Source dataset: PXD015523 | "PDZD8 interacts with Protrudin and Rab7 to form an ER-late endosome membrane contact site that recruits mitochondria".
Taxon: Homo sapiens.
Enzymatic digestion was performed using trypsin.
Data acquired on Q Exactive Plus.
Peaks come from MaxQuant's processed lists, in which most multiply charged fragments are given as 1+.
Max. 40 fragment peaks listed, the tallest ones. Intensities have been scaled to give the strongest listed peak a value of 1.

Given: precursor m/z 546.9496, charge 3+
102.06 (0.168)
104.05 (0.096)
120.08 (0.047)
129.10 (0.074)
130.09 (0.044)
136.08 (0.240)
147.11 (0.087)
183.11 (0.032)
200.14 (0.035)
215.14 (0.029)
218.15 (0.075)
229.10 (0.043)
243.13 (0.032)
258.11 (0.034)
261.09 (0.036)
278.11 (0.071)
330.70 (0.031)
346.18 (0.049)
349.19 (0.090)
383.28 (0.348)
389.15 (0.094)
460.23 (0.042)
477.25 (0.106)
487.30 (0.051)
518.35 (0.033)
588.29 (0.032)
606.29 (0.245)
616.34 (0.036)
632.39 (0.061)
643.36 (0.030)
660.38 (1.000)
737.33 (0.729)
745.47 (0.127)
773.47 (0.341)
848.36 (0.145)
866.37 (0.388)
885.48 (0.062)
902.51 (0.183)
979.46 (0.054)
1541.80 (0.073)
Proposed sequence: RLLYNLEMEQMAK
ID confidence: 99%
Elemental formula: C71H119N19O21S2; Monoisotopic mass: 1637.8269 Da; Mass error: +0.0 ppm; Cleavages seen: 9 of 12; Stretches of unproven order: R1-L3, Y4-N5
Peaks accounted for:
147.11,y1
218.15,y2
349.19,y3
477.25,y4
606.29,y5
737.33,y6
866.37,y7
979.46,y8
383.28,b3
660.38,b5
330.70,b5^2
773.47,b6
902.51,b7
129.10,y1-H2O
130.09,y1-NH3
200.14,y2-H2O
848.36,y7-H2O
643.36,b5-NH3
885.48,b7-NH3
632.39,a5
745.47,a6
215.14,internal LE-CO
243.13,internal LE
258.11,internal EQ
261.09,internal EM
278.11,internal YN
389.15,internal MEQ
102.06,immonium E
104.05,immonium M
136.08,immonium Y